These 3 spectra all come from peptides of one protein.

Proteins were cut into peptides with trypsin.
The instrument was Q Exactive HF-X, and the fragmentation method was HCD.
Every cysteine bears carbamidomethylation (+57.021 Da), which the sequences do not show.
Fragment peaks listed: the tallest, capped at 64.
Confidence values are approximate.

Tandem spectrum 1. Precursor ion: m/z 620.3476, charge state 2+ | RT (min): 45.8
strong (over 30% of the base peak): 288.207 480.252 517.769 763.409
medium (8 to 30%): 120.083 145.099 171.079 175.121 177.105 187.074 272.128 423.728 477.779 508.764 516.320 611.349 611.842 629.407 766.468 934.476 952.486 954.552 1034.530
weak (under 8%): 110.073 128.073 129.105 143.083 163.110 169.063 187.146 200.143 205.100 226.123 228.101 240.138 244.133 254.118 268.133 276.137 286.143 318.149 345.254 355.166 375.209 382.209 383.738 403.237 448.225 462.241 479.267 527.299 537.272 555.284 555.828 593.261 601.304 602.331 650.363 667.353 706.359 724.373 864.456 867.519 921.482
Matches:
* EGVSTHLLDLR	99%
Identified fragments: {"H immonium": 110.07, "b2-H2O": 169.06, "y1": 175.12, "b2": 187.07, "int(GVS-H2O)": 226.12, "int(GVS)": 244.13, "b3-H2O": 268.13, "b3": 286.14, "y2": 288.21, "b4-H2O": 355.17, "y6++": 383.74, "y3": 403.24, "y8++": 477.78, "int(HLLD)": 479.27, "y4": 516.32, "y10++": 555.83, "y5": 629.41, "b7-H2O": 706.36, "b7": 724.37, "y6": 766.47, "y7": 867.52, "b9-H2O": 934.48, "b9": 952.49, "y8": 954.55}

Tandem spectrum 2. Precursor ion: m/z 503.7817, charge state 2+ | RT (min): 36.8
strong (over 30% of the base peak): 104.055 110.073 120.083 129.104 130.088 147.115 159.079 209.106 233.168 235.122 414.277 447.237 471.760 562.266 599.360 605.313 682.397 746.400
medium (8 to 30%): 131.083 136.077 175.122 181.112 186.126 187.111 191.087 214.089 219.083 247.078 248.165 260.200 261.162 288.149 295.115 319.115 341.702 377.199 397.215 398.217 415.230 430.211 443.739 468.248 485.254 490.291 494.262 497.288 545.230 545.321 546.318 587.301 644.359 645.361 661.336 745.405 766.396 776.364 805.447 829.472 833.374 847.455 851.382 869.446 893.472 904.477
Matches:
* IFM(+15.99)GQPGLK	99%
Identified fragments: {"M immonium": 104.06, "F immonium": 120.08, "y1-H2O": 129.10, "y1-NH3": 130.09, "y1": 147.12, "a2": 233.17, "y2": 260.20, "b2": 261.16, "y4": 414.28, "y8++": 447.24, "y6": 599.36, "y7-CH4SO": 682.40, "y7": 746.40, "y8-CH4SO": 829.47, "y8": 893.47}
Probable co-eluting peptide: HPAALDMDVDNTGR (3+, m/z 504.58): y1 175.12, b2 235.12, b4 377.20, y5 562.27, b6 605.31, y6 661.34, y7 776.36, b8 851.38

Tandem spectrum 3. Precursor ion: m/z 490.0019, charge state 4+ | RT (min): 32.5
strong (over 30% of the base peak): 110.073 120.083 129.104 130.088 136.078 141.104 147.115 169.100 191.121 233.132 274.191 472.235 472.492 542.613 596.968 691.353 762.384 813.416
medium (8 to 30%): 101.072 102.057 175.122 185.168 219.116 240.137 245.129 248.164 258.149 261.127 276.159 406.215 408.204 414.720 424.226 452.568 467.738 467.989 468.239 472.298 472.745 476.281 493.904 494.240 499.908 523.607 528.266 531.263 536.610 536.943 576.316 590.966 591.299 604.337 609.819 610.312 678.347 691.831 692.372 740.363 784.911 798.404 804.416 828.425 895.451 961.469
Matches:
* APYGGGVHGGLYHSQSIEK	99%
Identified fragments: {"Q immonium": 101.07, "E immonium": 102.06, "H immonium": 110.07, "y1-H2O": 129.10, "y1-NH3": 130.09, "Y immonium": 136.08, "a2": 141.10, "y1": 147.12, "b2": 169.10, "int(PY-CO)": 233.13, "y2-H2O": 258.15, "int(PY)": 261.13, "y2": 276.16, "y7++": 414.72, "y12+++": 452.57, "y4": 476.28, "y15+++": 523.61, "int(PYGGGV)": 531.26, "y16+++": 542.61, "y17+++": 596.97, "y5": 604.34, "y11++": 609.82, "y12++": 678.35, "y15++": 784.91, "y16-H2O++": 804.42, "y16++": 813.42, "y7": 828.43}

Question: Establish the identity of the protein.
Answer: Alpha-ketoacid dehydrogenase subunit beta (CNY62_01965, A0A1D2K762, Brochothrix thermosphacta).

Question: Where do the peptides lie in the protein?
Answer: APYGGGVHGGLYHSQSIEK (117-135), IFMGQPGLK (136-144), EGVSTHLLDLR (227-237).

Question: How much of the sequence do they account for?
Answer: The coverage comes to 39 of 327 residues, or 12%.